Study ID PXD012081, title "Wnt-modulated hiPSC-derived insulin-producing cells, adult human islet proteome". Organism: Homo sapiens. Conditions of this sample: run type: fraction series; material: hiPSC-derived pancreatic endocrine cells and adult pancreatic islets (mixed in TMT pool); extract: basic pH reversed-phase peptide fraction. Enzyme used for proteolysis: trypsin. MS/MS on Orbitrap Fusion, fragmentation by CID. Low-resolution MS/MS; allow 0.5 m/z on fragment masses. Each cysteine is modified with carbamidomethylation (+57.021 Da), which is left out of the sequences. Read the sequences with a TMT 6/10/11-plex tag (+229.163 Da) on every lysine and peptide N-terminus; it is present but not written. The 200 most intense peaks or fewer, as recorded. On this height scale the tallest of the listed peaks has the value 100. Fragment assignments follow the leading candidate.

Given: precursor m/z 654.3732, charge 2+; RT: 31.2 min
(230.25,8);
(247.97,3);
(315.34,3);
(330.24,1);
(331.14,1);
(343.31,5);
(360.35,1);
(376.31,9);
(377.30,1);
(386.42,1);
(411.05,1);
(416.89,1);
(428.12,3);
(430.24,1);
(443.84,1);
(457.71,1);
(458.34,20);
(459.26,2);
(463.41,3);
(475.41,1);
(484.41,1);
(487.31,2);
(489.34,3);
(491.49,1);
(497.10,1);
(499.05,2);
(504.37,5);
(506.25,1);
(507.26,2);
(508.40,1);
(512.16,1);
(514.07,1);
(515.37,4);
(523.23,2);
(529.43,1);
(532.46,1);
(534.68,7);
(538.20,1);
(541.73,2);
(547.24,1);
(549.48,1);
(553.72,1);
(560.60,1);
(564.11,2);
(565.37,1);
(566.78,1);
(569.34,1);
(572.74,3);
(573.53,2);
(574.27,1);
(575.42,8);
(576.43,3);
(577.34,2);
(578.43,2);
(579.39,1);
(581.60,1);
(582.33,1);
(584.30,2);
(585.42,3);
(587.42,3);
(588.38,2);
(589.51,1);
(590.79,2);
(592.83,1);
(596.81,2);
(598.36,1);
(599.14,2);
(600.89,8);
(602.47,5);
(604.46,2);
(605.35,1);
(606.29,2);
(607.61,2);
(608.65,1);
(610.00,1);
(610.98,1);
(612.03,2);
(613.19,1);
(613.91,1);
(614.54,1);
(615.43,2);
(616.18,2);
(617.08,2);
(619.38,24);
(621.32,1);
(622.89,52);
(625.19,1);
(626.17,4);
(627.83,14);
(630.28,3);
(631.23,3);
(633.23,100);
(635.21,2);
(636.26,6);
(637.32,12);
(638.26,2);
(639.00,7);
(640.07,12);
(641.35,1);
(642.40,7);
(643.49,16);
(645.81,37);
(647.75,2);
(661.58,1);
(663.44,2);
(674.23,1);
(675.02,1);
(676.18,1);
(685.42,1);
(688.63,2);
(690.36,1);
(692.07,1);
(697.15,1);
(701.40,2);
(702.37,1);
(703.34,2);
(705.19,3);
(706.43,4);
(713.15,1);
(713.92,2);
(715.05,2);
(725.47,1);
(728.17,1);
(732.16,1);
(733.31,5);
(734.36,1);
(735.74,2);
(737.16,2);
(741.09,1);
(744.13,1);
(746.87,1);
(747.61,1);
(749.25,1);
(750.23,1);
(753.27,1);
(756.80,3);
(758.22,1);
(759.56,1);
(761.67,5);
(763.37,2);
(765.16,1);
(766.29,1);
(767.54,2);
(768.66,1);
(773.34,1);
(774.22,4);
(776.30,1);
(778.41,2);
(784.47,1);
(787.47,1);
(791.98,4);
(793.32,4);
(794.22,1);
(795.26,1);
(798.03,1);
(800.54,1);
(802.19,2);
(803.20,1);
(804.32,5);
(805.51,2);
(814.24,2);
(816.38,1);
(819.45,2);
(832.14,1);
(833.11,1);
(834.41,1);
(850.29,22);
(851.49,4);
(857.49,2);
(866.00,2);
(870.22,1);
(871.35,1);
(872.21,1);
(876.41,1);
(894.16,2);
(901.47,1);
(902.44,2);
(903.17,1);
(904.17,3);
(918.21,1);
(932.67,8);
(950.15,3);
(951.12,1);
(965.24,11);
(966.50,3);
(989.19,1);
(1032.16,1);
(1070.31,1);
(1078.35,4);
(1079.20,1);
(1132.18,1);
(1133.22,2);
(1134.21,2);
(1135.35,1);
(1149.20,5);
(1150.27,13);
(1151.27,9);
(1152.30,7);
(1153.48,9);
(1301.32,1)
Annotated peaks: 645.81 [prec-H2O 2+]; 850.29 [y6]; 458.34 [b2]; 965.24 [y7]; 376.31 [y1]; 575.42 [y3]; 932.67 [b7]; 602.47 [b4]; 804.32 [b6]; 343.31 [b1]; 733.31 [b5]; 504.37 [y2]; 515.37 [b3]; 706.43 [y4]; 851.49 [y6 iso1]; 315.34 [a1]; 576.43 [y3 iso1]; 459.26 [b2 iso1]; 805.51 [b6 iso1]; 377.30 [y1 iso1]; 734.36 [b5 iso1]
Peptide candidates:
- LDGSMAQK 99%
PTMs: only the fixed ones
Elemental formula: C50[13C]8H100N12[15N]2O17S
Share of listed intensity explained: 23%
Bonds covered: 7 of 7
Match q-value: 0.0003